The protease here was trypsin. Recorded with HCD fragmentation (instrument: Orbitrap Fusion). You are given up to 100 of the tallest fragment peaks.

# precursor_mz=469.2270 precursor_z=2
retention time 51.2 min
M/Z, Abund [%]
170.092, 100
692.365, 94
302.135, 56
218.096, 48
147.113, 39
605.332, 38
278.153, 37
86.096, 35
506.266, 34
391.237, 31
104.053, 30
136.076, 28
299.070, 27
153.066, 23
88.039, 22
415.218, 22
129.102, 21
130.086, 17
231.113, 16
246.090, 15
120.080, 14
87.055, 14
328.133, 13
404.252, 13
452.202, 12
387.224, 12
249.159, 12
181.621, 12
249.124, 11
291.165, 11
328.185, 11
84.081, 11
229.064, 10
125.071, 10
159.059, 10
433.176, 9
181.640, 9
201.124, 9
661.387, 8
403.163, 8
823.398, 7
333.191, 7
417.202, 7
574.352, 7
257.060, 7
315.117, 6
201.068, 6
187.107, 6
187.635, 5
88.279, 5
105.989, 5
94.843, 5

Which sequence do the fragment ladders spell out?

The precursor sits at m/z 469.2270 with charge 2+, so the neutral mass is 936.439 Da.

Here is the y series, read from the C-terminus and starting from water plus a proton (19.018):
y1 147.113: +128.095 = K
y2 278.153: +131.040 = M
y3 391.237: +113.084 = L/I
y4 506.266: +115.029 = D
y5 605.332: +99.066 = V
y6 692.365: +87.033 = S
y7 823.398: +131.033 = M
Delta mass, final y ion to intact peptide (MH+): 114.05 = N

The matched peptide is NMSVDLMK, calculated mass 936.441 Da. The masses do not tell L from I, so that choice is not read from the ladders.

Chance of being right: 0.99
Annotation: 147.113 (y1), 278.153 (y2), 391.237 (y3), 506.266 (y4), 605.332 (y5), 692.365 (y6), 823.398 (y7), 246.090 (b2), 129.102 (y1-H2O), 130.086 (y1-NH3), 229.064 (b2-NH3), 87.055 (a1), 218.096 (a2), 187.107 (internal SV), 302.135 (internal SVD), 328.185 (internal VDL), 415.218 (internal SVDL), 433.176 (internal MSVD), 84.081 (immonium K-NH3), 86.096 (immonium L/I), 88.039 (immonium D), 104.053 (immonium M)